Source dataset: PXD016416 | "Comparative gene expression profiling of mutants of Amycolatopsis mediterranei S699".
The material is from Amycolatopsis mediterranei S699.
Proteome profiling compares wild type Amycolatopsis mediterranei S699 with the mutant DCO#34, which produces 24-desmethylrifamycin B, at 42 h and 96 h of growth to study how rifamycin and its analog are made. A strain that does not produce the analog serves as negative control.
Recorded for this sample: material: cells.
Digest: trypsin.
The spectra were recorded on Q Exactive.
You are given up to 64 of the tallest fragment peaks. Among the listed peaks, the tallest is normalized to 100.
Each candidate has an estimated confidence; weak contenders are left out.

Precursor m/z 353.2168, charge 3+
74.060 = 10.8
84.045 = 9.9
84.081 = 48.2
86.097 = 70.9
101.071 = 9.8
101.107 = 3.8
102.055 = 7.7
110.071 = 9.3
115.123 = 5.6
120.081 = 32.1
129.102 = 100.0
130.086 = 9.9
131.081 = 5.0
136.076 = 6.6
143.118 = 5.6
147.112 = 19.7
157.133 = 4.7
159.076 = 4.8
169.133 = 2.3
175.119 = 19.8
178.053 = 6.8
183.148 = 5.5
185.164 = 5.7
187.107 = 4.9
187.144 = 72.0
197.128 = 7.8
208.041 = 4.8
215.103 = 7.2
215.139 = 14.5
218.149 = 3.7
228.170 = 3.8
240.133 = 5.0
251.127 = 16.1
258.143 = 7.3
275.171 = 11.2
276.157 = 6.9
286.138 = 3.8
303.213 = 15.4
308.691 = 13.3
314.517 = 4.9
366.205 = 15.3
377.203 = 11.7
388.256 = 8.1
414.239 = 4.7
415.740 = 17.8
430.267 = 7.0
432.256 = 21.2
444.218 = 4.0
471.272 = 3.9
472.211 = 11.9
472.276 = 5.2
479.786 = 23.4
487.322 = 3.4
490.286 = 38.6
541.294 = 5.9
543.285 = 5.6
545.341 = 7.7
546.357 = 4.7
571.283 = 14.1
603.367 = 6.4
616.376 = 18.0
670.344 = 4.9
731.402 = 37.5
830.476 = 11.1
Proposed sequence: VKVDALEKR
Confidence: 99%
PTMs: none | Error: -0.5 ppm | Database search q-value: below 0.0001 | Neutral mass: 1056.629 Da
Ions assigned: 175.119 -> y1; 303.213 -> y2; 432.256 -> y3; 545.341 -> y4; 616.376 -> y5; 308.691 -> y5++; 731.402 -> y6; 366.205 -> y6++; 830.476 -> y7; 415.740 -> y7++; 479.786 -> y8++; 228.170 -> b2; 471.272 -> y8-NH3++; 286.138 -> int VDA; 84.045 -> immonium E-H2O; 84.081 -> immonium K-NH3; 86.097 -> immonium L/I; 101.107 -> immonium K; 102.055 -> immonium E
Likely interfering peptide: DREAVVIGAK, 3+, precursor 353.20. Ions: 147.112 -> y1; 218.149 -> y2; 275.171 -> y3; 388.256 -> y4; 472.211 -> b4; 487.322 -> y5; 571.283 -> b5